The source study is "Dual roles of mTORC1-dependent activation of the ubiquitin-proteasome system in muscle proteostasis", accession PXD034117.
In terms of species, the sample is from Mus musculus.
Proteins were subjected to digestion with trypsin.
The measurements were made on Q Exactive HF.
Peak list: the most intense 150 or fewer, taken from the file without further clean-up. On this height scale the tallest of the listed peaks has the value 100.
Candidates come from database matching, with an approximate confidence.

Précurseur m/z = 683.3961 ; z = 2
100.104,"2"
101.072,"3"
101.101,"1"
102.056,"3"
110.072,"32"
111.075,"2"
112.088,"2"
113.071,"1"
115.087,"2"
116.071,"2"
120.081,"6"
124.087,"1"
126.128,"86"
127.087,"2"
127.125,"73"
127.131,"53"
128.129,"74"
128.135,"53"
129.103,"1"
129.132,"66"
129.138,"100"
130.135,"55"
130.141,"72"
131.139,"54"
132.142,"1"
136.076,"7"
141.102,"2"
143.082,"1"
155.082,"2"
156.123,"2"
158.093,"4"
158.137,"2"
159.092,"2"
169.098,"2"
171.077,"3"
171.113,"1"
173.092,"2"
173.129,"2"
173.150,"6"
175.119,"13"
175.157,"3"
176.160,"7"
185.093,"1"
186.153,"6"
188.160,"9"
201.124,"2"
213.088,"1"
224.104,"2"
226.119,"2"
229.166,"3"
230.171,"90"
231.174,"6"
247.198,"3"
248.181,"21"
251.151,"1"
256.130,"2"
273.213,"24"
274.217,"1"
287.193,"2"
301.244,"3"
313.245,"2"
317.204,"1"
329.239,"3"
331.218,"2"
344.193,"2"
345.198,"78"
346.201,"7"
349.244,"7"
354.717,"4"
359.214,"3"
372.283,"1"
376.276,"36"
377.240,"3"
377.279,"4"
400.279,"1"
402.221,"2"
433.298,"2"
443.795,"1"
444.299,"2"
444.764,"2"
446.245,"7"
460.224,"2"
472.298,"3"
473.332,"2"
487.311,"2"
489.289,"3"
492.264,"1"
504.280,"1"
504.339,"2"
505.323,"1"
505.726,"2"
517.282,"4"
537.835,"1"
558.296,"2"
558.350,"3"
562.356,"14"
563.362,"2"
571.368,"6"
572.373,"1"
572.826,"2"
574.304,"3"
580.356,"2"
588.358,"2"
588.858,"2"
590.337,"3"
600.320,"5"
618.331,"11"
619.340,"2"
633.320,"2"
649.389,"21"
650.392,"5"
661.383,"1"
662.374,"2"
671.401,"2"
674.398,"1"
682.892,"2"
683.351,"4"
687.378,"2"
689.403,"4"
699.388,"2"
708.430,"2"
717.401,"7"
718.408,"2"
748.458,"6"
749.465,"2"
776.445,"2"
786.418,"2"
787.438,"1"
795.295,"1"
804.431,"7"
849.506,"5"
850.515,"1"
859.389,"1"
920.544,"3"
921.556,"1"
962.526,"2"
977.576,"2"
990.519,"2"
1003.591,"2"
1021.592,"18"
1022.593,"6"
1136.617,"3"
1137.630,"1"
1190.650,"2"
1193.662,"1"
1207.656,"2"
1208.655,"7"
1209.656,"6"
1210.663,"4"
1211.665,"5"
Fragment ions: y1+ 376.276 | y2+ 562.356 | y3+ 649.389 | y4+ 748.458 | y5+ 849.506 | y6+ 920.544 | y7+ 1021.592 | b1+ 345.198 | b2+ 446.245 | b3+ 517.282 | b4+ 618.331 | b5+ 717.401 | b6+ 804.431 | b7+ 990.519 | b4-H2O+ 600.320 | b5-H2O+ 699.388 | b6-H2O+ 786.418 | a1+ 317.204 | a3+ 489.289 | a4+ 590.337 | a5+ 689.403 | imm. W 159.092 | tag ion 230.171 | reporter ion 126.128 | reporter ion 127.125 | reporter ion 127.131 | reporter ion 128.129 | reporter ion 128.135 | reporter ion 129.132 | reporter ion 129.138 | reporter ion 130.135 | reporter ion 130.141 | reporter ion 131.139 | reporter ion isotope 132.142 | tag ion isotope 231.174 | b1+ isotope 346.201 | y1+ isotope 377.279 | y2+ isotope 563.362 | b4+ isotope 619.340 | y3+ isotope 650.392 | b5+ isotope 718.408 | y4+ isotope 749.465 | y5+ isotope 850.515 | y6+ isotope 921.556 | y7+ isotope 1022.593
Sequence: (+229.16)-N(+0.98)TATVSWK(+229.16)
Probability: 99%
Monoisotopic mass: 1364.7706 Da; Intensity explained: 75%; Protein's organism: Mus musculus; Residues whose order the peaks leave open: none